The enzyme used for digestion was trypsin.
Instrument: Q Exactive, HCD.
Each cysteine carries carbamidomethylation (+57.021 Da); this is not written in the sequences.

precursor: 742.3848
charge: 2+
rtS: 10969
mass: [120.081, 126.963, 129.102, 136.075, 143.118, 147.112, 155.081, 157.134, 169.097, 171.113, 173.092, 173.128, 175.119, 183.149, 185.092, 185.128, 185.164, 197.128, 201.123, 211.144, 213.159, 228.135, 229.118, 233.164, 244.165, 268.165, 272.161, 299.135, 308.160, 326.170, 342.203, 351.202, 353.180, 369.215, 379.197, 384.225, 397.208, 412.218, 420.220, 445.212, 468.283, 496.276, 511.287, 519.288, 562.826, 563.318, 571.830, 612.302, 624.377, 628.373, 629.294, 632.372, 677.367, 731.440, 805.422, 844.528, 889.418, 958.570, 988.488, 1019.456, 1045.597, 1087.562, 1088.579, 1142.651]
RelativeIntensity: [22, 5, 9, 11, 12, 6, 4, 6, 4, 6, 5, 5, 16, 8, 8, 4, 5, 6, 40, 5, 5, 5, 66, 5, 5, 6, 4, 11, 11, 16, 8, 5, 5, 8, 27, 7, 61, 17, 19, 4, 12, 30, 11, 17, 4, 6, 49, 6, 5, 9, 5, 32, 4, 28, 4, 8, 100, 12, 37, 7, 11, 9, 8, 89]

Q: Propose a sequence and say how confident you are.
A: (-17.03)-QITAVVPYYGYAR
Confidence in the match: high
Also possible: none

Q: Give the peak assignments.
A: {"889.418": "y7", "397.208": "b4", "988.488": "y8", "496.276": "b5", "379.197": "b4-H2O", "326.170": "b3", "175.119": "y1", "468.283": "a5", "136.075": "immonium Y", "308.160": "b3-H2O", "1087.562": "y9", "369.215": "a4", "197.128": "a2", "445.212": "y7^2+", "272.161": "internal-TAV"}

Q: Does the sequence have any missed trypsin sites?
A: The peptide contains none.

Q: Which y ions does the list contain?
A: y1, y7, y8 and y9.